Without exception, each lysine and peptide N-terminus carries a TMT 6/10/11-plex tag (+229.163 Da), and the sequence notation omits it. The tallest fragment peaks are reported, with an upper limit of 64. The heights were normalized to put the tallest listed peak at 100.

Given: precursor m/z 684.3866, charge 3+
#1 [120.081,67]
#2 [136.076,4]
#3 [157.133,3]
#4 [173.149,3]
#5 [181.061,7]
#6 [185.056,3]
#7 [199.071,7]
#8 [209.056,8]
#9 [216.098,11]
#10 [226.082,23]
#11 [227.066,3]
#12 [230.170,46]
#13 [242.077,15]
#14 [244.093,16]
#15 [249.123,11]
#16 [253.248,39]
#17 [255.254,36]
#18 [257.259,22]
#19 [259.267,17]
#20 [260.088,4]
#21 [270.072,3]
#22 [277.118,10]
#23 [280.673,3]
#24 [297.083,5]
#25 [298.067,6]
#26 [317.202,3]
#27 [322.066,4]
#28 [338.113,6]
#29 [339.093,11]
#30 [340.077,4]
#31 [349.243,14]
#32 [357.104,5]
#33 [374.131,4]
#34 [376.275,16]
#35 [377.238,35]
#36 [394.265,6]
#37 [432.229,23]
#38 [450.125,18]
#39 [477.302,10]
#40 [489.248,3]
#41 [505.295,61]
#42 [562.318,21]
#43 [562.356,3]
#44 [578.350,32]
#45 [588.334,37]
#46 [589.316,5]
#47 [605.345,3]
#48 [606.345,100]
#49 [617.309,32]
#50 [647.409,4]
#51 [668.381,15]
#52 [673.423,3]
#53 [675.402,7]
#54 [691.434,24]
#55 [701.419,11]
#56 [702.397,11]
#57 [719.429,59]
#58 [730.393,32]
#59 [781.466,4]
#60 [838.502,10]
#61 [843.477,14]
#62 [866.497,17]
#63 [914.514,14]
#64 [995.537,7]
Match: SN[Deamidated]GQILAINEIYEK (0.99)
Chemical formula: C86[13C]8H153N19[15N]2O29 | Precursor error: +1.3 ppm | Matched intensity: 21% | Bonds covered: 10 of 13 | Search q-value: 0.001 | From protein: 60S ribosomal protein L18a-2 (KIW84_015067, A0A9D5GZV6) | Location: 89-102 | Precursor neutral mass: 2050.138 Da
Interpreted peaks: 136.076 -> imm Y; 230.170 -> tag ion; 317.202 -> b1; 376.275 -> y1; 432.229 -> b2; 489.248 -> b3; 589.316 -> a4; 617.309 -> b4; 668.381 -> y3; 702.397 -> a5; 730.393 -> b5; 781.466 -> y4; 843.477 -> b6; 914.514 -> b7

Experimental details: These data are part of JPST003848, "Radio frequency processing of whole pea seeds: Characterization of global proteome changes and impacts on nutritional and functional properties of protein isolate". Origin (species): Lathyrus oleraceus subsp. oleraceus. Conditions of this sample: material: seed protein isolate. The protease here was trypsin. Recorded on Q Exactive.